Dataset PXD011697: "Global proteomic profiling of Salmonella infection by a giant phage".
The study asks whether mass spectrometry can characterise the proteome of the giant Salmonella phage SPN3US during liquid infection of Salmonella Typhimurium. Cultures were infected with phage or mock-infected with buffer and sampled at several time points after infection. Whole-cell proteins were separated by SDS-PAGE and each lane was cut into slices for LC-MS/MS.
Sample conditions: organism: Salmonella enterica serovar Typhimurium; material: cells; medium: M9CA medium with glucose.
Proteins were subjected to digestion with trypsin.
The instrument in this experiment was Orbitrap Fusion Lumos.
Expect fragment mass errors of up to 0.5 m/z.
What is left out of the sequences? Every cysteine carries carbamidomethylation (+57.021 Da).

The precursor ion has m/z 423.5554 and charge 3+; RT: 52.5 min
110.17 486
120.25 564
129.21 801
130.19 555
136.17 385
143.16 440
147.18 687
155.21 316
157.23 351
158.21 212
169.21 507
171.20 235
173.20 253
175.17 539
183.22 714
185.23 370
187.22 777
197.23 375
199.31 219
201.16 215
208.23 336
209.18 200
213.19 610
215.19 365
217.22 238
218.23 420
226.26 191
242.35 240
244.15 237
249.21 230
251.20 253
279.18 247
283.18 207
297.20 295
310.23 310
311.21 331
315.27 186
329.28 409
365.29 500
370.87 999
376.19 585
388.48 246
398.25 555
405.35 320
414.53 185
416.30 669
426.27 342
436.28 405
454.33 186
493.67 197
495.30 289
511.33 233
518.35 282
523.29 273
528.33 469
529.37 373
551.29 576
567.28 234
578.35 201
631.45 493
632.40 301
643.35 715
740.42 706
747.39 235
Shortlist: {"DKATIPDYFAK": 0.99}
PTMs: none
Formula: C59H89N13O18
Calculated monoisotopic mass: 1267.6449 Da
Mass error: -0.4 ppm
Bonds covered: 9 of 10
Precursor neutral mass: 1267.644 Da
Fragment annotation:
* 370.87 = y6^2
* 643.35 = y5
* 740.42 = y6
* 147.18 = y1
* 416.30 = b4
* 120.25 = imm. F
* 365.29 = y3
* 528.33 = y4
* 218.23 = y2
* 136.17 = imm. Y
* 297.20 = b3-H2O
* 244.15 = b2
* 511.33 = y4-NH3 or b5-H2O
* 201.16 = y2-NH3
* 226.26 = b2-H2O
* 315.27 = b3